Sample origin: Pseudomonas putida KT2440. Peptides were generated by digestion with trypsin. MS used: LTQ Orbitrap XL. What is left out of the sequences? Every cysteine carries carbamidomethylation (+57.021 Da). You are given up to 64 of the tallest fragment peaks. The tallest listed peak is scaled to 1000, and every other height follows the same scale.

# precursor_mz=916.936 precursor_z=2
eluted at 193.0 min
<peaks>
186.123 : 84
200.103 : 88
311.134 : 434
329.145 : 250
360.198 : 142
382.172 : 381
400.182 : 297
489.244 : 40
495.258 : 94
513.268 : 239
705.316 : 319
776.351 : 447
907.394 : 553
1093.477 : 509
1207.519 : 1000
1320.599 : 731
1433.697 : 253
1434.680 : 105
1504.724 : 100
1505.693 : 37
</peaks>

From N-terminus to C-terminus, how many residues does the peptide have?
16 amino acid residues.

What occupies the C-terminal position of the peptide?
Arginine [R].

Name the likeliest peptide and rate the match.
EAQALLNWMASEEGQR (secure)

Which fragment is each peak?
360.20 y3, 489.24 y4, 705.32 y6, 776.35 y7, 907.39 y8, 1093.48 y9, 1207.52 y10, 1320.60 y11, 1433.70 y12, 1504.72 y13, 329.15 b3, 400.18 b4, 513.27 b5, 311.13 b3-H2O, 382.17 b4-H2O, 495.26 b5-H2O, 200.10 AQ internal

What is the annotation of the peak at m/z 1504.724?
The peak at m/z 1504.724 belongs to y13, i.e. the last 13 residues (ALLNWMASEEGQR), charge 1+.

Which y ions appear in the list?
y3, y4, y6, y7, y8, y9, y10, y11, y12 and y13.

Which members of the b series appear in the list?
b3, b4 and b5.